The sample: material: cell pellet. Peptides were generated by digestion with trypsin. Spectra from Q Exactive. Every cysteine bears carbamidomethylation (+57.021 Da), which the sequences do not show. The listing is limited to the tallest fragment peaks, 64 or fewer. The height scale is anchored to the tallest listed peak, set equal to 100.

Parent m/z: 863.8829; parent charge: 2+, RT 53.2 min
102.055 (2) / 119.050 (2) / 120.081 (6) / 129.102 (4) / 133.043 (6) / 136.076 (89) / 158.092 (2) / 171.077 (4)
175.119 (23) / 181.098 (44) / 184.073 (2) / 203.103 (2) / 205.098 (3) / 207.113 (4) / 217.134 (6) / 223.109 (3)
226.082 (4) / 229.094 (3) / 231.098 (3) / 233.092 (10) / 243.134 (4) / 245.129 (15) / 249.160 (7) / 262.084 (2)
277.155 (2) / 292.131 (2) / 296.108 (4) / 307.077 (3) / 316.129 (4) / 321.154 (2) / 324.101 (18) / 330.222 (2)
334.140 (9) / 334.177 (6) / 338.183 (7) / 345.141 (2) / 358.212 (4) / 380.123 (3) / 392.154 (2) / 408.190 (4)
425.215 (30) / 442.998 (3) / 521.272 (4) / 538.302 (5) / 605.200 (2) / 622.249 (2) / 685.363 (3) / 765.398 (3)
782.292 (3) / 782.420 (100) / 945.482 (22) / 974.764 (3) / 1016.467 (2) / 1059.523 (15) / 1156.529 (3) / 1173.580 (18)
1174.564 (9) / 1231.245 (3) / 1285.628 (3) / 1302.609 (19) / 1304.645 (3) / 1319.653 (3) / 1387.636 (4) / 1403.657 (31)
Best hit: YCTENNYPFISYR
Estimated probability: 0.99
Modifications: only the fixed ones
Theoretical neutral mass: 1725.7457 Da
Mass error: +3.2 ppm
Explained intensity: 74%
Bond coverage: 11 of 12
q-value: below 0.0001
From protein: Polysaccharide deacetylase (TPHV1_420004, A0A0B7GW43)
Location: 247-259
Interpreted peaks:
175.119,y1
338.183,y2
425.215,y3
538.302,y4
685.363,y5
782.420,y6
945.482,y7
1059.523,y8
1173.580,y9
1302.609,y10
1403.657,y11
324.101,b2
158.092,y1-NH3
321.154,y2-NH3
408.190,y3-NH3
521.272,y4-NH3
765.398,y6-NH3
1156.529,y9-NH3
296.108,a2
203.103,TE-CO internal
217.134,PF-CO internal
229.094,NN internal
231.098,TE internal
245.129,PF internal
262.084,CT internal
345.141,TEN internal
358.212,PFI internal
392.154,NNY internal
102.055,Imm-E
120.081,Imm-F
133.043,Imm-C(cam)
136.076,Imm-Y